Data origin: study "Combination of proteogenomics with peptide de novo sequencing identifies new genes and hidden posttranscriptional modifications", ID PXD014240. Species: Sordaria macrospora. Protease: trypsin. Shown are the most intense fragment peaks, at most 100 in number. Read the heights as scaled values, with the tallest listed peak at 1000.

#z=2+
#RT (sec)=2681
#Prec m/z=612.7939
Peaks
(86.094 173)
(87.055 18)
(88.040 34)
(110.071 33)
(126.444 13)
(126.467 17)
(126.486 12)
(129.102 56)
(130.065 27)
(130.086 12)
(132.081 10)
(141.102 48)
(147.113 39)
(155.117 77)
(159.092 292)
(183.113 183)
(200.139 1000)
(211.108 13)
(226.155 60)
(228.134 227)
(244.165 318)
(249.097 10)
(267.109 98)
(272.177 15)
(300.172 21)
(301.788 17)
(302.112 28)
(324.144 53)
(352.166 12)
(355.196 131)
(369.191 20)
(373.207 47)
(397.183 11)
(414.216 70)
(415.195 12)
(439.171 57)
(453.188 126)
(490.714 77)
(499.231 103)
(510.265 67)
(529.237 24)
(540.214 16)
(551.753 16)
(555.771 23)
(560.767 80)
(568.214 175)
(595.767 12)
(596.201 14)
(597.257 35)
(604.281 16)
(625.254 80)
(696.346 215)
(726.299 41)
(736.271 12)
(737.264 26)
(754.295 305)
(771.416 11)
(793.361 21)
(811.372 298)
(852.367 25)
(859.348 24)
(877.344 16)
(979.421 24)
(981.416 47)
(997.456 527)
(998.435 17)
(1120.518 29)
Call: NLWDWHEPK
Est. probability: 99%
Modified residues: none
Elemental formula: C58H77N15O15
Theoretical neutral mass: 1223.5724 Da
Precursor mass error: +0.7 ppm
Explained intensity: 80%
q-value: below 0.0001
Order taken from the database: none
Peak identities: 86.09 = immonium L/I | 87.06 = a1+ | 88.04 = immonium D | 110.07 = immonium H | 129.10 = y1-H2O+ | 130.09 = y1-NH3+ | 147.11 = y1+ | 159.09 = immonium W | 200.14 = a2+ | 211.11 = b2-NH3+ | 226.16 = y2-H2O+ | 228.13 = b2+ | 244.17 = y2+ | 249.10 = int(HE-H2O) | 267.11 = int(HE) | 272.18 = int(LW-CO) | 300.17 = int(LW) | 302.11 = int(WD) | 324.14 = int(WH) | 355.20 = y3-H2O+ | 373.21 = y3+ | 397.18 = b3-NH3+ | 414.22 = b3+ | 415.20 = int(LWD) | 439.17 = int(DWH) | 453.19 = int(WHE) | 490.71 = y7-NH3++ | 499.23 = y7++ | 510.27 = y4+ | 529.24 = b4+ | 555.77 = y8++ | 568.21 = int(DWHE) | 604.28 = precursor-NH3++ | 625.25 = int(WDWH) | 696.35 = y5+ | 793.36 = y6-H2O+ | 811.37 = y6+ | 981.42 = b7+ | 997.46 = y7+